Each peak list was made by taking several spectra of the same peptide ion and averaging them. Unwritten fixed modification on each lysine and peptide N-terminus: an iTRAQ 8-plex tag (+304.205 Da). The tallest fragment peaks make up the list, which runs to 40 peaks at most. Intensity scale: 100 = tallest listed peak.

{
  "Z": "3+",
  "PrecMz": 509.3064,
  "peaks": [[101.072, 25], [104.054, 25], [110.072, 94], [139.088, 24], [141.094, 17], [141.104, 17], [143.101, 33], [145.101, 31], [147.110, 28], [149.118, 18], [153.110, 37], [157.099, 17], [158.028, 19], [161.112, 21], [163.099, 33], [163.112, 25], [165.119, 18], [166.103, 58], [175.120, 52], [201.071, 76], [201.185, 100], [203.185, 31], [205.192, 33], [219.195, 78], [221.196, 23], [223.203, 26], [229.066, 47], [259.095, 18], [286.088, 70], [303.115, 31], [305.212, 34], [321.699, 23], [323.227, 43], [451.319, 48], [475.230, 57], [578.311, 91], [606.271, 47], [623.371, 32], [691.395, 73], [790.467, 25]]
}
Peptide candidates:
1) SGELVLDGK 99%
PTMs: only the fixed ones | Molecular formula: C53[13C]14H116N16[15N]2O21 | Explained intensity: 19% | Backbone bonds with an ion: 5 of 8 | Protein: Phosphate-binding protein PstS (pstS, P0AG82)
Assignments:
* 305.212 = tag ion
* 451.319 = y(1)
* 578.311 = b(3)
* 623.371 = y(3)
* 691.395 = b(4)
* 790.467 = b(5)

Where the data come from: In terms of species, the sample is from Escherichia coli. Precursors were fragmented using HCD.